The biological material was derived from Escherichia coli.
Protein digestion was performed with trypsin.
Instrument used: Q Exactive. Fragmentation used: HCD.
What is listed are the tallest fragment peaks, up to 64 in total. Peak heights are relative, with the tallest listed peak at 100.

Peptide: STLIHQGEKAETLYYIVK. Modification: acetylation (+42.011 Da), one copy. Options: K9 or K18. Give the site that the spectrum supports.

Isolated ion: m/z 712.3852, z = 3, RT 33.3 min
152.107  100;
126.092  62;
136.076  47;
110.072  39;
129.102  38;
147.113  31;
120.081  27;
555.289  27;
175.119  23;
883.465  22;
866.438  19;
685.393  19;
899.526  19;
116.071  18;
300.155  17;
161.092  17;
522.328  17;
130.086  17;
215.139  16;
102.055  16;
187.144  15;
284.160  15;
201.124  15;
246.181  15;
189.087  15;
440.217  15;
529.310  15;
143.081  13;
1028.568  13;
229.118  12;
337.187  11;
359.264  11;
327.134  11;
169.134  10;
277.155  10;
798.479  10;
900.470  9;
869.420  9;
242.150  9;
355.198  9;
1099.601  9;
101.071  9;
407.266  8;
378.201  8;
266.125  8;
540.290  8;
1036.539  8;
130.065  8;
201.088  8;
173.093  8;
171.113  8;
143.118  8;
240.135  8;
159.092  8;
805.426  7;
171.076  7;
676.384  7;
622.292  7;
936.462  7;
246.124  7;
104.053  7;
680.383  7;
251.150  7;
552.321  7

The site is K9: STLIHQGEK[Acetyl]AETLYYIVK. For y1 at 147.113, y5 at 685.393 and y7 at 899.526, K9 gives a match and placement on K18 gives none.

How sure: 90%
Peak assignments: imm K(ac)-NH3 = 126.092; imm Y = 136.076; imm H = 110.072; y1-H2O = 129.102; y1 = 147.113; b8 = 866.438; y5 = 685.393; y7 = 899.526; a2 = 161.092; y4 = 522.328; y1-NH3 = 130.086; imm E = 102.055; b3-H2O = 284.160; y2 = 246.181; b2 = 189.087; int(LYY) = 440.217; y8 = 1028.568; y3 = 359.264; y6 = 798.479; y9 = 1099.601; imm Q = 101.071; int(TLY) = 378.201; b9 = 1036.539; imm K(ac) = 143.118; b2-H2O = 171.076; b6 = 680.383; b5 = 552.321